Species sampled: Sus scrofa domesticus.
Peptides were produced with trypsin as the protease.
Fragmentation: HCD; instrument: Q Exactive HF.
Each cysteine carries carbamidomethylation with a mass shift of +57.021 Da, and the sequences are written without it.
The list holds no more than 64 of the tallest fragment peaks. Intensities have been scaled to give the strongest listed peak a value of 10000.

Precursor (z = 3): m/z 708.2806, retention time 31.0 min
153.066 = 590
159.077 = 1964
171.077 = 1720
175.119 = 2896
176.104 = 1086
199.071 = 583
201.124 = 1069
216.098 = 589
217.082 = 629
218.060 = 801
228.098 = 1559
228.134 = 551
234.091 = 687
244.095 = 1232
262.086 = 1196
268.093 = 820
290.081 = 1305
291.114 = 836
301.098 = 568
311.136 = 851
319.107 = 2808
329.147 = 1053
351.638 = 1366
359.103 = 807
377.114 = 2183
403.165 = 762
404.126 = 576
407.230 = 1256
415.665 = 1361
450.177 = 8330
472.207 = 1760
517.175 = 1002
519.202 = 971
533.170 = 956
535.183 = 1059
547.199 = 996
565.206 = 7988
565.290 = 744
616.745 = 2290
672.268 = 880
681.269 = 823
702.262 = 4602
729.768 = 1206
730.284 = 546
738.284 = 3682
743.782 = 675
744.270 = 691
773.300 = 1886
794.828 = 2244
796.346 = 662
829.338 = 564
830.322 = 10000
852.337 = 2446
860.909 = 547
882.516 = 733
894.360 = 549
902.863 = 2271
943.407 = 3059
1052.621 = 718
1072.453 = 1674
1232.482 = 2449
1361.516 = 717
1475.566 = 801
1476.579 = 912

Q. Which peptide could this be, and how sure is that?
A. TGCTDINECEIGAHN(+0.98)CDR (99%)

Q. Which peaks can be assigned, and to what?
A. 159.077 -> b2; 175.119 -> y1; 216.098 -> int NE-CO; 217.082 -> y3-NH3++; 218.060 -> int GC; 228.134 -> int IN; 234.091 -> int CT-CO; 244.095 -> int NE; 262.086 -> int CT; 290.081 -> int EC; 291.114 -> a3; 301.098 -> b3-H2O; 319.107 -> b3; 351.638 -> y5++; 359.103 -> int CTD-H2O; 377.114 -> int CTD; 403.165 -> int CEI; 404.126 -> int NEC; 415.665 -> y7++; 450.177 -> y3; 472.207 -> y8++; 517.175 -> b5-H2O; 533.170 -> int NECE; 535.183 -> b5; 547.199 -> y4-H2O; 565.206 -> y4; 616.745 -> y10++; 681.269 -> y11++; 702.262 -> y5; 729.768 -> y12-NH3++; 738.284 -> y12++; 773.300 -> y6; 794.828 -> y13++; 830.322 -> y7; 852.337 -> y14++; 894.360 -> y15-NH3++; 902.863 -> y15++; 943.407 -> y8; 1072.453 -> y9; 1232.482 -> y10; 1361.516 -> y11; 1475.566 -> y12; 1476.579 -> y12 isotope